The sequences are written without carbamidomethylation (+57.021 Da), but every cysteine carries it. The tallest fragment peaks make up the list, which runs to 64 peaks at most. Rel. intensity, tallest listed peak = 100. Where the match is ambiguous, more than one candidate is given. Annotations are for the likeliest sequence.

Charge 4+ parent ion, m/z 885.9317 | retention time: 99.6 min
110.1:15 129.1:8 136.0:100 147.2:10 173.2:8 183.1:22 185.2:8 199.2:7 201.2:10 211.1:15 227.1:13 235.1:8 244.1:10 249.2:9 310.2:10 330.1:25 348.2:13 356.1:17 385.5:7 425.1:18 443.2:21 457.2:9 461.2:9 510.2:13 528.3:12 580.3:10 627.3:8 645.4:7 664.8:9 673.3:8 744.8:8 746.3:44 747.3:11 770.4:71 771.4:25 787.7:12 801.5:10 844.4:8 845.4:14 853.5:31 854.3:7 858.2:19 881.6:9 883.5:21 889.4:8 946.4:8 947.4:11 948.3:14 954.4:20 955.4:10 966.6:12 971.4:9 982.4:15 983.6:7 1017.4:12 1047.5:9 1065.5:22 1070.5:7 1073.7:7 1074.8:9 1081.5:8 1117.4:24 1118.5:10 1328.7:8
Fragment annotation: {"147.2": "y1 +K", "310.2": "y2 +Y", "510.2": "y4 +SL", "673.3": "y5 +Y", "770.4": "y6 +P", "883.5": "y7 +L", "954.4": "y8 +A", "1117.4": "y9 +Y", "244.1": "b2 +DK", "457.2": "b4 +NV", "528.3": "b5 +A", "627.3": "b6 +V", "889.4": "b8 +FD", "853.5": "b15^2+", "966.6": "b17^2+ +PE", "1074.8": "b19^2+ +ES", "129.1": "y1-H2O", "227.1": "b2-NH3", "1328.7": "b12-NH3", "844.4": "b15-H2O^2+", "1065.5": "b19-H2O^2+", "330.1": "a3", "746.3": "a7", "881.6": "parent-H2O^4+", "110.1": "imm(H)", "136.0": "imm(Y)", "771.4": "y6 iso1", "955.4": "y8 iso1", "1118.5": "y9 iso1"}
Proposed sequence: DKNVAVFDTAFHQTMPEESYLYALPYSLYK
Probability correct: 0.99
Next best: none
PTMs: none
Molecular formula: C165H238N36O49S
Calculated mass: 3539.6959 Da
Explained intensity: 60%
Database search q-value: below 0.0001
Order not shown by the fragments: D1-K2, N3-V4, F7-D8, T9-M15, P16-E17, E18-S19, Y20-L21, S27-L28

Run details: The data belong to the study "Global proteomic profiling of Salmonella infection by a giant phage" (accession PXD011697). The sample derives from Salmonella phage SPN3US. The sample: material: cells; medium: M9CA medium with glucose. Cleaved with trypsin. Recorded on Orbitrap Fusion Lumos. The fragment scans are low resolution (about ±0.5 m/z).